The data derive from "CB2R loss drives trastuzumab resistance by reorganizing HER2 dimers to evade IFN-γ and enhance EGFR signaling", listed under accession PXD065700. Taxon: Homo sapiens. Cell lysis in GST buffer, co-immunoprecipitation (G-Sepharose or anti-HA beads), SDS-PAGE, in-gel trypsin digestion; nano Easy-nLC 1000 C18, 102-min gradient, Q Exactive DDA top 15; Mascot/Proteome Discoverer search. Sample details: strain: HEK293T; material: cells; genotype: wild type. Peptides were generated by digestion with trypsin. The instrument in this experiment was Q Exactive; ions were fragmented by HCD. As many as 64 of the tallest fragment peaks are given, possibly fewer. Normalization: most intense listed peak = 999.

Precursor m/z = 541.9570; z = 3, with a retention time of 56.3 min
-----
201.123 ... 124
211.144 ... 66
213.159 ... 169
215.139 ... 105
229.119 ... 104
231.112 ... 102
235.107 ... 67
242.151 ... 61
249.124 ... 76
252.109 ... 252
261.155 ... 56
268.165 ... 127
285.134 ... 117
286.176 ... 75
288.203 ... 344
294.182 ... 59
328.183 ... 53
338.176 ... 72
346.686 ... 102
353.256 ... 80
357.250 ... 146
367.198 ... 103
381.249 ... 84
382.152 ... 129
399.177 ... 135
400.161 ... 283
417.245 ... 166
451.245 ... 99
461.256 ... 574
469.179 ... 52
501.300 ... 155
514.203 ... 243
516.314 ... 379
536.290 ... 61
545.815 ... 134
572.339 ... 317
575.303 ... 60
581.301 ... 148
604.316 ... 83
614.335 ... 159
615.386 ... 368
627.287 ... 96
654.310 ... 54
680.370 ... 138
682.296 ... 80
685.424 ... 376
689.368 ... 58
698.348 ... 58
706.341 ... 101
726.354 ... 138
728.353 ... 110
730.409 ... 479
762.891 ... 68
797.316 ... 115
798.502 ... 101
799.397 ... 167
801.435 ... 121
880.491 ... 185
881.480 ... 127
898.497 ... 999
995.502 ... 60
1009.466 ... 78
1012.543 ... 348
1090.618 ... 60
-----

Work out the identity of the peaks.
898.50 [y8] | 730.41 [y6] | 516.31 [y4] | 615.39 [y5] | 1012.54 [y9] | 288.20 [y2] | 400.16 [int DFH] | 252.11 [int HN] | 514.20 [int DFHN] | 880.49 [y8-H2O] | 213.16 [b2] | 417.25 [y3] | 726.35 [b6] | 399.18 [int FHN] | 881.48 [y8-NH3] | 201.12 [int ID-CO] | 801.44 [y7] | 285.13 [int FH] | 229.12 [int ID] | 706.34 [y12 2+] | 604.32 [b11 2+] | 1009.47 [b9] | 762.89 [y13 2+] | 995.50 [y9-NH3] | 575.30 [y10 2+] | 328.18 [b3]

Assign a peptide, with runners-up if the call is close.
VIDFHNPADVVEIR
Posterior probability: 0.99
Alternative assignments: none close